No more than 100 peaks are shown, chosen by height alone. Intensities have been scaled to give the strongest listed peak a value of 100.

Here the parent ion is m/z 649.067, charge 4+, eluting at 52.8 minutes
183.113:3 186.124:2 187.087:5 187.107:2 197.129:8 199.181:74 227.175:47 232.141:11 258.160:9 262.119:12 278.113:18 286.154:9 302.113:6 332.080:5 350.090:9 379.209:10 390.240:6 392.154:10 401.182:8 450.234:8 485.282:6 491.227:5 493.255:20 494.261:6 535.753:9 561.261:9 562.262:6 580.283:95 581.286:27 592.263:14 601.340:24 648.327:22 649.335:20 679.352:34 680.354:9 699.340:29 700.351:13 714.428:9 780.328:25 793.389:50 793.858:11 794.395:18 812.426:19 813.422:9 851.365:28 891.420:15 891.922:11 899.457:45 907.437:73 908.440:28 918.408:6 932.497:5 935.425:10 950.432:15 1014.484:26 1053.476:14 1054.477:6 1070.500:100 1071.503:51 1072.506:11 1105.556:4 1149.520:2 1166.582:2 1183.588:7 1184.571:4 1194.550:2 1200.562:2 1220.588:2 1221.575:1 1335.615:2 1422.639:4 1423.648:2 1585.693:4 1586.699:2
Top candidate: TSRPQELPVYSDDFEDLPNKSR
Posterior probability: 0.90
Mods: none
Elemental formula: C112H173N31O40
Share of listed intensity explained: 11%
Cleavages seen: 10 of 21
Protein match: Histone-lysine N-methyltransferase SETD2 (Setd2, E9Q5F9)
Protein positions: 1168-1189
Precursor neutral mass: 2592.239 Da
Residues the ladder does not order: T1-E6, P8-V9, F14-D16, P18-N19, K20-R22
Identified fragments:
* 390.24 = y3
* 601.34 = y5
* 699.34 = b6
* 714.43 = y6
* 812.43 = b7
* 813.42 = b7 13C
* 891.42 = y15(2+)
* 891.92 = y15(2+) 13C
* 1105.56 = y9
* 1220.59 = y10
* 1335.62 = y11
* 1422.64 = y12
* 1423.65 = y12 13C
* 1585.69 = y13
* 1586.70 = y13 13C
Probably co-isolated: LLYNNVSNFGR [z=2] - b2 227.18, y2 232.14, y3 379.21, y5 580.28, y6 679.35, y7 793.39, y8 907.44, y9 1070.50, y10 1183.59

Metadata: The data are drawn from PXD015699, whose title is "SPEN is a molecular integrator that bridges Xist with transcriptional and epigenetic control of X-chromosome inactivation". Origin (species): Mus musculus. The sample was digested using trypsin. Acquisition: HCD on Q Exactive HF-X.